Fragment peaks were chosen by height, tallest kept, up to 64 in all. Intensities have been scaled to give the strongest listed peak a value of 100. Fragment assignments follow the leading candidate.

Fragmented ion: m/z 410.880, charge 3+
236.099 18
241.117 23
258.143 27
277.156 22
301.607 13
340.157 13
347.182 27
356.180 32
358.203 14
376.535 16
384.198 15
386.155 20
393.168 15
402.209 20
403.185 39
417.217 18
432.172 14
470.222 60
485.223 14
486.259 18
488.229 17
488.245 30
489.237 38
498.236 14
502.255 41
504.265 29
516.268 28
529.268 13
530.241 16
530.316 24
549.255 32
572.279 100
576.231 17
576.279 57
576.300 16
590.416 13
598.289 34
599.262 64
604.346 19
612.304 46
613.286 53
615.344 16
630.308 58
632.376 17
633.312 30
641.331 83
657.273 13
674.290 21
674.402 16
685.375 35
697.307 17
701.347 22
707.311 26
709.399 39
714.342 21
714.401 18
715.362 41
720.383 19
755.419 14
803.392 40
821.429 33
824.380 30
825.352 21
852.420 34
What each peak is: y4 (488.229) | y6 (715.362) | y7 (852.420) | b4 (516.268) | b5 (615.344) | y2-H2O (258.143) | y4-H2O (470.222) | y5-H2O (598.289) | y5-NH3 (599.262)
Candidate sequences:
- LQHHVQPDEK (strong, 90%)
Modifications: none; Formula: C53H83N17O17; Monoisotopic mass: 1229.6153 Da; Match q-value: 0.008; Order not fixed by the main ion series: L1-H3, P7-K10

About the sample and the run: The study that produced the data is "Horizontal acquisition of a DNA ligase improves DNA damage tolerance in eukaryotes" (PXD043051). organism=Adineta vaga. Sample details: material: whole animal soluble protein extract. enzyme=trypsin. The mass spectrometer was timsTOF Pro.